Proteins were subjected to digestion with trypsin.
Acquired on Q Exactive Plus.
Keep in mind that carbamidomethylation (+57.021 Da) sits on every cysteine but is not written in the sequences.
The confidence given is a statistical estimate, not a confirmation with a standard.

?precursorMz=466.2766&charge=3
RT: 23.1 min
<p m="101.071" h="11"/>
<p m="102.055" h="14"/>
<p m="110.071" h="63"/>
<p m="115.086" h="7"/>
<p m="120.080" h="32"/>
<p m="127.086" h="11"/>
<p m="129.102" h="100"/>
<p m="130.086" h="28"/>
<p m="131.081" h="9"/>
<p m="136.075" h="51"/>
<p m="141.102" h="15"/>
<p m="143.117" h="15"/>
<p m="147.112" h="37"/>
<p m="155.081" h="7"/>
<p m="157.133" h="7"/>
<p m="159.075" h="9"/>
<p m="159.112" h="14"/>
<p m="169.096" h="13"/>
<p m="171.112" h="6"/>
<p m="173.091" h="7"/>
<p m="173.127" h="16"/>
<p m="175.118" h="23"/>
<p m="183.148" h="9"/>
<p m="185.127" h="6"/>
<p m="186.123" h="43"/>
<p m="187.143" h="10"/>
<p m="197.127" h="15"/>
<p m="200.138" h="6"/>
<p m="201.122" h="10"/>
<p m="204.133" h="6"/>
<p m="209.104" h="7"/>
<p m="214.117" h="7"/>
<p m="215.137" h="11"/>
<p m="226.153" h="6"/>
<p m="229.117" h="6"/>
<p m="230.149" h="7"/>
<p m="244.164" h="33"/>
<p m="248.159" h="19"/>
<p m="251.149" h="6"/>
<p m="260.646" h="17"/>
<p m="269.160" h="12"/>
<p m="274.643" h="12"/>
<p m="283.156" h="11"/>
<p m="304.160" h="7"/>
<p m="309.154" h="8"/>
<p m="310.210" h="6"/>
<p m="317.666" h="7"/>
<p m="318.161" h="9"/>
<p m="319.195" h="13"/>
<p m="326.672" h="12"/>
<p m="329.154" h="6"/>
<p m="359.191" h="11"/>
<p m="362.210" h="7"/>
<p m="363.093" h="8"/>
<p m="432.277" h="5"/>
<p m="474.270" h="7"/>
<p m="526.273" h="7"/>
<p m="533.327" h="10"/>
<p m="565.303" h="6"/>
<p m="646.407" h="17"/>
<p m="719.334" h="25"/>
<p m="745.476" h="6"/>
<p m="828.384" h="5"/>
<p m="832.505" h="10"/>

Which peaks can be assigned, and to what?
Imm-E = 102.06, Imm-H = 110.07, y1-H2O = 129.10, y1-NH3 = 130.09, y1 = 147.11, y2-H2O = 230.15, y2 = 248.16, b5-NH3++ = 274.64, b5++ = 283.16, b6-H2O++ = 317.67, b6-NH3++ = 318.16, y3 = 319.20, b6++ = 326.67, y4 = 432.28, b9-H2O++ = 474.27, y5 = 533.33, b5 = 565.30, y6 = 646.41, y7 = 745.48, y8 = 832.51

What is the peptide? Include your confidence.
KVEAHSVLTLATK
ID confidence: very high, 99%
Close rivals: none found

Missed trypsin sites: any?
Cleavage did not occur after K1; the total is 1.

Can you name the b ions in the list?
b5 and b6.